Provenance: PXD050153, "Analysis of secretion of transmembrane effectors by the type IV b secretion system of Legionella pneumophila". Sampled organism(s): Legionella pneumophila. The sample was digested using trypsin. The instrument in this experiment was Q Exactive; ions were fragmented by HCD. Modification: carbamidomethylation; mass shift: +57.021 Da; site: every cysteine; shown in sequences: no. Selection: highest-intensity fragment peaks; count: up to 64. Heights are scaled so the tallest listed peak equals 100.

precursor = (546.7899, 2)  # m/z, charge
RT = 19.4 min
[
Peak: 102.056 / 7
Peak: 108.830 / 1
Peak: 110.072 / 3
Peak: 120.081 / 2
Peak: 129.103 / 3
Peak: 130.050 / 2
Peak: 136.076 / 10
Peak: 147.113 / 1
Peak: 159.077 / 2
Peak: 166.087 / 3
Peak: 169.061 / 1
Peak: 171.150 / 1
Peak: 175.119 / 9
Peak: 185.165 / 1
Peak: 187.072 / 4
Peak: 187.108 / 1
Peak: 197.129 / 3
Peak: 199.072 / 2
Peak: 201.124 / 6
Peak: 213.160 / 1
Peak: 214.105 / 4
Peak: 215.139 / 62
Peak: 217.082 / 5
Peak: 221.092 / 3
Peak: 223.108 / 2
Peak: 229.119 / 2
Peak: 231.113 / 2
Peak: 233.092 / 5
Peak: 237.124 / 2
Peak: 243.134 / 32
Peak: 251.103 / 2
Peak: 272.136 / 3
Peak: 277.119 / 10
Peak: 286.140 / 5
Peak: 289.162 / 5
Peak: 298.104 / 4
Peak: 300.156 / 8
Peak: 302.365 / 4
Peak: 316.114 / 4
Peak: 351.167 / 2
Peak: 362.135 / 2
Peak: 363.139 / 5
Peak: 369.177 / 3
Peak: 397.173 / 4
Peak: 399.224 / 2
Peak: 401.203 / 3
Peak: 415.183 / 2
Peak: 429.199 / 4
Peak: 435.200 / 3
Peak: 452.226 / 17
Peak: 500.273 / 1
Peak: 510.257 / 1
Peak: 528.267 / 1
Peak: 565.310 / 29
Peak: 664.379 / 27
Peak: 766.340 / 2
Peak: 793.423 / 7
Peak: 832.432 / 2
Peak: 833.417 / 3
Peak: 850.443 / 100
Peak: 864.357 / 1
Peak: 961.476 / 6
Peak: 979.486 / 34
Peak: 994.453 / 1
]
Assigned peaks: 175.119 [y1], 289.162 [y2], 452.226 [y3], 565.310 [y4], 664.379 [y5], 793.423 [y6], 850.443 [y7], 979.486 [y8], 243.134 [b2], 300.156 [b3], 429.199 [b4], 528.267 [b5], 272.136 [y2-NH3], 435.200 [y3-NH3], 832.432 [y7-H2O], 833.417 [y7-NH3], 961.476 [y8-H2O], 510.257 [b5-H2O], 215.139 [a2], 401.203 [a4], 500.273 [a5], 159.077 [internal-EG-CO], 169.061 [internal-EG-H2O], 185.165 [internal-VL-CO], 187.072 [internal-EG], 201.124 [internal-EV-CO], 213.160 [internal-VL], 229.119 [internal-EV], 286.140 [internal-GEV], 298.104 [internal-EGE-H2O], 316.114 [internal-EGE], 399.224 [internal-GEVL], 415.183 [internal-EGEV], 102.056 [E immonium], 136.076 [Y immonium]
Rank 1: IEGEVLYNR 99%
Formula: C48H77N13O16
Theoretical neutral mass: 1091.5611 Da
Precursor error: +3.8 ppm
Matched intensity: 83%
Bond coverage: 8 of 8
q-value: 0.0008